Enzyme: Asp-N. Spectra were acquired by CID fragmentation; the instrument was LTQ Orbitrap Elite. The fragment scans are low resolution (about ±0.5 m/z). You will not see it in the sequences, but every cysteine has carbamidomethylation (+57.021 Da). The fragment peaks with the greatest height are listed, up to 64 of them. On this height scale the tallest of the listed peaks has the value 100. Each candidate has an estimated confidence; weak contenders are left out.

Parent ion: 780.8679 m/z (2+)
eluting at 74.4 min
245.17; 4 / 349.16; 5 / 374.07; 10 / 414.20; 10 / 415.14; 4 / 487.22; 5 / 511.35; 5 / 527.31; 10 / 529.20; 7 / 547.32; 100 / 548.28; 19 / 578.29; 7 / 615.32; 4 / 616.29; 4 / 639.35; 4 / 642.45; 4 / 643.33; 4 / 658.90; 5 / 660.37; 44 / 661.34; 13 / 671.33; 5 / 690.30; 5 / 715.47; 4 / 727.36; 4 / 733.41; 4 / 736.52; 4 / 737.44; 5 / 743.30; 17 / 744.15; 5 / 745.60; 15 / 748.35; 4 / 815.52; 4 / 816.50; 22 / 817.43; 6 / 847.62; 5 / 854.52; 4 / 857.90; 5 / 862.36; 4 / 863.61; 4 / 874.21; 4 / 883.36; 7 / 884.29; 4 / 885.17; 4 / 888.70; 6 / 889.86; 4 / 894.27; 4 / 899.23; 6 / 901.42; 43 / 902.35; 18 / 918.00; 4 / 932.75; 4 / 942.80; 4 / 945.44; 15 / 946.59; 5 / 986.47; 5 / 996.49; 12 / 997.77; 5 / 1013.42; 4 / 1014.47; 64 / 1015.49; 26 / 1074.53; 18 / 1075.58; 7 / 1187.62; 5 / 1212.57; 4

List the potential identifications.
1. DEEIEEGVLPTSKD - 0.99

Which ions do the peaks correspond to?
y3 = 349.16; b3 = 374.07; b4 = 487.22; y5 = 547.32; y5 13C = 548.28; b5 = 616.29; y6-H2O = 642.45; y12^2 = 658.90; y6 = 660.37; y6 13C = 661.34; b6-H2O = 727.36; y8 = 816.50; y8 13C = 817.43; b8-H2O = 883.36; b8-H2O 13C = 884.29; b8 = 901.42; b8 13C = 902.35; y9 = 945.44; y9 13C = 946.59; a9 = 986.47; b9-H2O = 996.49; b9 = 1014.47; b9 13C = 1015.49; y10 = 1074.53; y10 13C = 1075.58; y11 = 1187.62; b11 = 1212.57

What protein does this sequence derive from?
Protein rer1 (rer1, Q10358), residues 90 to 103.